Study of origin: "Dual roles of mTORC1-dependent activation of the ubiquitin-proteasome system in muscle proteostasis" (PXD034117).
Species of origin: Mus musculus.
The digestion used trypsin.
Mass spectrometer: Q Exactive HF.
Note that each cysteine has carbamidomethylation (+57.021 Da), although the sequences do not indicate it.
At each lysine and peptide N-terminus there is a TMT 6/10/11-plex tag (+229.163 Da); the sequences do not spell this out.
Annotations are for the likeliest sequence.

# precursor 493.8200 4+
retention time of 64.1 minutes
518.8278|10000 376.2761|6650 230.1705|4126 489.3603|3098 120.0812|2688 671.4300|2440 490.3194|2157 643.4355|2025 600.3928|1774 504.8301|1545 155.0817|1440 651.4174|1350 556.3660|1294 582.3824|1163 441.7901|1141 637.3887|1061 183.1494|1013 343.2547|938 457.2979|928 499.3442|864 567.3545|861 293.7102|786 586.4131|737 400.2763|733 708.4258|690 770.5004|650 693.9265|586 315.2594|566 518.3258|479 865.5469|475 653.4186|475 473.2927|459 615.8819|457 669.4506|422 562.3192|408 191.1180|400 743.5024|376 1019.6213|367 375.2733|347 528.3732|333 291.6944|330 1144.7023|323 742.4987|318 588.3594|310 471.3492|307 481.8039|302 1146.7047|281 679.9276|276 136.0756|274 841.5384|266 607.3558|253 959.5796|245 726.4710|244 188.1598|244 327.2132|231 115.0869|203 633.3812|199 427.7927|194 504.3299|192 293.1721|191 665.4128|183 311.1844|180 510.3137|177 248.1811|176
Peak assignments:
* 376.2761 = y1 +K
* 489.3603 = y2 +I
* 586.4131 = y3 +P
* 293.7102 = y3++
* 643.4355 = y4 +G
* 742.4987 = y5 +V
* 343.2547 = b1 +L
* 457.2979 = b2 +N
* 556.3660 = b3 +V
* 669.4506 = b4 +L
* 726.4710 = b5 +G
* 441.7901 = b6++ +R
* 490.3194 = b7++ +P
* 518.8278 = b8++ +G
* 567.3545 = b9++ +P
* 615.8819 = b10++ +P
* 665.4128 = b11++ +V
* 693.9265 = b12++ +G
* 471.3492 = y2-H2O
* 865.5469 = b6-NH3
* 481.8039 = b7-NH3++
* 1019.6213 = b8-NH3
* 510.3137 = b8-NH3++
* 315.2594 = a1
* 528.3732 = a3
* 155.0817 = internal-PG
* 311.1844 = internal-GRP
* 327.2132 = internal-LGR
* 230.1705 = intact tag
Rank 1: LNVLGRPGPPVGPIK
Assignment confidence: secure
Modifications: only the fixed ones | Chemical formula: C86[13C]8H160N22[15N]2O21 | Theoretical neutral mass: 1971.2399 Da | Precursor mass error: +5.6 ppm | Explained intensity: 64% | Cleavages seen: 14 of 14 | Neutral mass: 1971.251 Da